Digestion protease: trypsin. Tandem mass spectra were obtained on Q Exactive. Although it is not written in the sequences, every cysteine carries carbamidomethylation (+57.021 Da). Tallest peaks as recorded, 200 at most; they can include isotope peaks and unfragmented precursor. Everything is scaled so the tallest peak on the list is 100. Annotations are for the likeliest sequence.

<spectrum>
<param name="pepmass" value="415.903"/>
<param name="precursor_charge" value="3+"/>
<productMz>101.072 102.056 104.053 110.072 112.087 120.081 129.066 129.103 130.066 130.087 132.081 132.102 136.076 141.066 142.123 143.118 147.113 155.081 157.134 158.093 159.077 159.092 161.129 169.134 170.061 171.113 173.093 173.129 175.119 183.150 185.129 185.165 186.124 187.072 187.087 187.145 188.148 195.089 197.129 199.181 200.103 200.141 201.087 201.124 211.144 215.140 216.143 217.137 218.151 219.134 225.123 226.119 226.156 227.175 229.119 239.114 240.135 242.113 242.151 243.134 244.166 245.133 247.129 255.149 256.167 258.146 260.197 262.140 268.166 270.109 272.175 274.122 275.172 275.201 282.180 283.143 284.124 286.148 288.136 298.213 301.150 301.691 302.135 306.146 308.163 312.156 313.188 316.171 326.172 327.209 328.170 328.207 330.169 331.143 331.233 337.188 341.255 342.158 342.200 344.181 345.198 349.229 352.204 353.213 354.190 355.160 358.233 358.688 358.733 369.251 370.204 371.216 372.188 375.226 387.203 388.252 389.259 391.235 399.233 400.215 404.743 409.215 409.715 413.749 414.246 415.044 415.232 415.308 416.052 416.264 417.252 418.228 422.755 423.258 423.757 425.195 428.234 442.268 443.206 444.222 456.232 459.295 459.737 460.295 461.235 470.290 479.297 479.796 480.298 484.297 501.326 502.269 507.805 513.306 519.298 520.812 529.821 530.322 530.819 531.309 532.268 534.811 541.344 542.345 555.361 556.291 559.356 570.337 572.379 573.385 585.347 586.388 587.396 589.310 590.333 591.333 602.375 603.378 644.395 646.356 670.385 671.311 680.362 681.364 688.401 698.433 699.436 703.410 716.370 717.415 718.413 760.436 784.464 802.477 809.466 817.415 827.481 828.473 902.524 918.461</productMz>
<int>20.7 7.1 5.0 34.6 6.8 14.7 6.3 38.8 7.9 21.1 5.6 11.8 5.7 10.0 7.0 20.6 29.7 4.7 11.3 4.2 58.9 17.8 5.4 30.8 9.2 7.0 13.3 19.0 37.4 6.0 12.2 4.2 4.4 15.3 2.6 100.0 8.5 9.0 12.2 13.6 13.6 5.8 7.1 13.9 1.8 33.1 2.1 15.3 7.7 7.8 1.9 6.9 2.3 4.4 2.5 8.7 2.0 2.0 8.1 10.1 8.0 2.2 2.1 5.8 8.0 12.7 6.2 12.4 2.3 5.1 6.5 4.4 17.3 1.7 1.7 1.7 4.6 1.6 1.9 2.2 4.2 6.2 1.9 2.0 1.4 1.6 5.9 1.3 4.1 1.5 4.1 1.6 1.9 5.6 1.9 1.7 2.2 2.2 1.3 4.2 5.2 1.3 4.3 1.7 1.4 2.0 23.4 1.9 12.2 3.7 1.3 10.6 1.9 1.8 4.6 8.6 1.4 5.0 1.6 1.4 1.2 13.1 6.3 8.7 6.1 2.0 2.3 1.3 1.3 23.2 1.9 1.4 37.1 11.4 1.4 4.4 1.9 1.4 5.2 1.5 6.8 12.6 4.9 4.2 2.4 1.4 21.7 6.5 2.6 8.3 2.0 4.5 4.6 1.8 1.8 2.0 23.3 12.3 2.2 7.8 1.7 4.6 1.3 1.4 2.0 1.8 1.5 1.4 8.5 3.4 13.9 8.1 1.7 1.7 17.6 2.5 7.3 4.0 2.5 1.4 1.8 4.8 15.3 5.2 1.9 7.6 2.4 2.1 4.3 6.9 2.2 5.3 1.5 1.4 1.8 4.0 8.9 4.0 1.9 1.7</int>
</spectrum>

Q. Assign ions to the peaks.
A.
mz,ion
110.07,imm H
120.08,imm F
129.10,y(1)-H2O
130.09,y(1)-NH3
147.11,y(1)
187.15,a(2)
188.15,a(2) M+1
197.13,b(2)-H2O
215.14,b(2)
216.14,b(2) M+1
262.14,y(2)
288.14,internal GFT-H2O
306.15,internal GFT
312.16,internal TLD-H2O
330.17,internal TLD
342.16,internal HGF
375.23,y(3)
409.22,y(7) 2+
409.72,y(7) 2+ M+1
443.21,internal THGF
459.74,y(8) 2+
680.36,y(6)
681.36,y(6) M+1
817.42,y(7)
918.46,y(8)

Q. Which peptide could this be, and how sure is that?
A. TLITHGFTLDK
Confidence in the match: high, 90%
Other possibilities: DATLELTLGRR selected as M+1 (very low, 5%)
More than one sequence is compatible with the scan.